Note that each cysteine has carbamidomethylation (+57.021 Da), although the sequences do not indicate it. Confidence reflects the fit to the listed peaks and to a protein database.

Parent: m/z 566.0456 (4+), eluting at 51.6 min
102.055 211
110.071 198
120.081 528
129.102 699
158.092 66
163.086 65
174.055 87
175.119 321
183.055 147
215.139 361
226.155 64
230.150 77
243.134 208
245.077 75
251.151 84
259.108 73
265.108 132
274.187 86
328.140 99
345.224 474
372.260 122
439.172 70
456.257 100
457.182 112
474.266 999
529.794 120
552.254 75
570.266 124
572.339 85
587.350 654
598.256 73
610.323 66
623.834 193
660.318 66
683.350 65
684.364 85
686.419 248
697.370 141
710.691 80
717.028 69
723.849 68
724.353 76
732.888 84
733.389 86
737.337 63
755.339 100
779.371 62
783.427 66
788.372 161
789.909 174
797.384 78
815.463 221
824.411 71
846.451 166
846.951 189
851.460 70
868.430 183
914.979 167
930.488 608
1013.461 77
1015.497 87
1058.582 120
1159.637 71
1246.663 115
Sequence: IEW[Trp->Kynurenin]HLNAFSTKDEVIEAVR
Confidence in the match: 90%
Formula: C101H157N27O32
Precursor mass error: +2.0 ppm
Backbone bonds with an ion: 17 of 18
Measured neutral mass: 2260.153 Da
Stretches of unproven order: I1-E2
Fragment annotation:
102.055 → imm. E
110.071 → imm. H
120.081 → imm. F
158.092 → y1-NH3
175.119 → y1
215.139 → a2
230.150 → internal TK
243.134 → b2
245.077 → internal DE
251.151 → internal HL
274.187 → y2
328.140 → internal W[Trp->Kynurenin]H
345.224 → y3
439.172 → internal EW[Trp->Kynurenin]H-H2O
456.257 → y4-H2O
457.182 → internal EW[Trp->Kynurenin]H
474.266 → y4
529.794 → y9++
552.254 → b4-H2O
570.266 → b4
587.350 → y5
610.323 → y16+++
623.834 → y11++
683.350 → b5
686.419 → y6
697.370 → y12++
723.849 → b12++
724.353 → b12++ isotope
732.888 → y13++
733.389 → y13++ isotope
788.372 → b13++
789.909 → y14++
815.463 → y7
846.451 → y15++
846.951 → y15++ isotope
868.430 → b7
914.979 → y16++
930.488 → y8
1015.497 → b8
1058.582 → y9
1159.637 → y10
1246.663 → y11

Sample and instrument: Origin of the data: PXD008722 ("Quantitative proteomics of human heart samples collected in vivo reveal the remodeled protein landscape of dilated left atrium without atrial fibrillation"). The sample material stems from Homo sapiens. Conditions of this sample: material: right atrium biopsy; clinical group: mitral valve regurgitation; fraction: 1. Digest: trypsin. Spectra from Q Exactive, fragmentation method HCD.